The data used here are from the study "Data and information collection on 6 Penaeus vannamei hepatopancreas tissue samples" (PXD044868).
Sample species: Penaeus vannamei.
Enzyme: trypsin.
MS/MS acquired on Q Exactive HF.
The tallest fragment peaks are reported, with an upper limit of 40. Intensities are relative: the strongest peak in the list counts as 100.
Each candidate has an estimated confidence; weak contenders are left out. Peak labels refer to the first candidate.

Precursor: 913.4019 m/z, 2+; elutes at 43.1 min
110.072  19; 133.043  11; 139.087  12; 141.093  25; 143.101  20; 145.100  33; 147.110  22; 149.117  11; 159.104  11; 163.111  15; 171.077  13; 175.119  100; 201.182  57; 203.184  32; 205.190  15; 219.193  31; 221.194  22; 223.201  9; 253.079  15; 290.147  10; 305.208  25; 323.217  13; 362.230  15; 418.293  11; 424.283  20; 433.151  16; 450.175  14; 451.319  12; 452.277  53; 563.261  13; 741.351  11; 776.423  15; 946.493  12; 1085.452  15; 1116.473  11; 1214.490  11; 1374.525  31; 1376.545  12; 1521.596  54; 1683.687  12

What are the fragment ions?
y1: 175.119
y2: 290.147
y3: 450.175
y4: 563.261
y8: 1085.452
y9: 1214.490
y10: 1374.525
b1: 452.277
b3: 741.351
b6: 1116.473
y3-NH3: 433.151
a1: 424.283
immonium C(cam): 133.043

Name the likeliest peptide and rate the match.
[+304.2054]-FC[+57.0215]EC[+57.0215]TNFLC[+57.0215]DR
ID confidence: 99%

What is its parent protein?
Integrin (C7M84_012147, A0A423SZR6), residues 145 to 155 (other genes whose proteins hold it: 2).